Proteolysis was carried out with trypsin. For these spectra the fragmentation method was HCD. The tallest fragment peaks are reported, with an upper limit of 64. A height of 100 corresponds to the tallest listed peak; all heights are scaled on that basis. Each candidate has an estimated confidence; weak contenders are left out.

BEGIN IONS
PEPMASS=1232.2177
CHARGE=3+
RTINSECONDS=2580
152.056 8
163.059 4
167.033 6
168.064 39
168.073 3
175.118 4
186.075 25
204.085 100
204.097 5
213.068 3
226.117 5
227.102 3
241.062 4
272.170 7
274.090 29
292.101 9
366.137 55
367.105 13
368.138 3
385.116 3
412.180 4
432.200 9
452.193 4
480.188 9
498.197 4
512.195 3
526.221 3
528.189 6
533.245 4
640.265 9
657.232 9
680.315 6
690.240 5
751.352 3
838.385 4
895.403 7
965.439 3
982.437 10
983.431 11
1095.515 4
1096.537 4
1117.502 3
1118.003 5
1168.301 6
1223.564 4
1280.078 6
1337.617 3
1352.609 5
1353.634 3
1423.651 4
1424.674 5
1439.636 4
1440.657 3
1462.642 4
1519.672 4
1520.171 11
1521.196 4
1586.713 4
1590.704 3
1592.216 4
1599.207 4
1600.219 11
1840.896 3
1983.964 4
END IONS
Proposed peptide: C[Pyro-carbamidomethyl]PGSLPEGQNNPQVC[Carbamidomethyl]PYNLYAEQLSGSAFTC[Carbamidomethyl]PR (0.70)
Neutral mass: 3693.631 Da
Peak annotations: y1 = 175.12, a2 = 213.07, b2 = 241.06, y2 = 272.17, b4-H2O = 367.11, b4 = 385.12, internal-PEGQ = 412.18, y3 = 432.20, b5-H2O = 480.19, b5 = 498.20, internal-PEGQN = 526.22, y4 = 533.25, internal-PEGQNN = 640.27, y5 = 680.32, y6 = 751.35, y7 = 838.39, y8 = 895.40, y9 = 982.44, y10 = 1095.52, y19^2 = 1117.50, y19^2 isotope = 1118.00, y11 = 1223.56, y12 = 1352.61, y13 = 1423.65, y14 = 1586.71, y28-NH3^2 = 1590.70, y28^2 = 1599.21